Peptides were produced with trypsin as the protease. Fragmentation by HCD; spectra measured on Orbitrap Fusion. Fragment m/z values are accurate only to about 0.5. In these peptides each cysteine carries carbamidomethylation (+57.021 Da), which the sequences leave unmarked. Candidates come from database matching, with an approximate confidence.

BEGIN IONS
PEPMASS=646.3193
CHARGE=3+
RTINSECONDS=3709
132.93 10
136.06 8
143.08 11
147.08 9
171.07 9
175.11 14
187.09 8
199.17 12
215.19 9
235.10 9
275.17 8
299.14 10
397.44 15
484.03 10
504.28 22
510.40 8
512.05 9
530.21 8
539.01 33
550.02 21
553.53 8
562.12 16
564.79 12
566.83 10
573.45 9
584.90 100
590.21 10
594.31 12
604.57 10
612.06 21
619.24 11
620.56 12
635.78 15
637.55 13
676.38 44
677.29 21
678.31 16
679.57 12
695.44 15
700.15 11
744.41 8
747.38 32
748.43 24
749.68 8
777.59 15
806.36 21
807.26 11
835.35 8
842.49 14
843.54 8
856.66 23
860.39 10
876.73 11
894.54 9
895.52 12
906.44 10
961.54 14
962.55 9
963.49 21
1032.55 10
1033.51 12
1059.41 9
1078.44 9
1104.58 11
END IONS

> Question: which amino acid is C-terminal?
Arginine, i.e. R.

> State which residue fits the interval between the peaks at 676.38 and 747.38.
It works out to 71.00, which fits alanine (A) (residue mass 71.04).

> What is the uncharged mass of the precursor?
The neutral mass is 1935.936 Da, from (m/z − 1.00728) × 3.

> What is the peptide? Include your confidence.
#1 YEQEQQVATLAGDVVMR (99%)

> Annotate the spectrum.
676.38,y6
539.01,b9^2+
747.38,y7
504.28,y4
677.29,y6 M+1
806.36,b6
842.49,y8-18
961.54,y9
175.11,y1
619.24,y5
807.26,b6 M+1
860.39,y8
1032.55,y10
962.55,y9 M+1
530.21,b9-18^2+
136.06,imm(Y)
843.54,y8-18 M+1
275.17,b2-18

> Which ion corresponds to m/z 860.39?
For m/z 860.39, the assignment is y8: the last 8 residues (LAGDVVMR), charge 1+.

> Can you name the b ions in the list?
b6 and b9.

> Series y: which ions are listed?
y1, y4, y5, y6, y7, y8, y9 and y10.

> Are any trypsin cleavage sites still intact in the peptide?
No site was missed.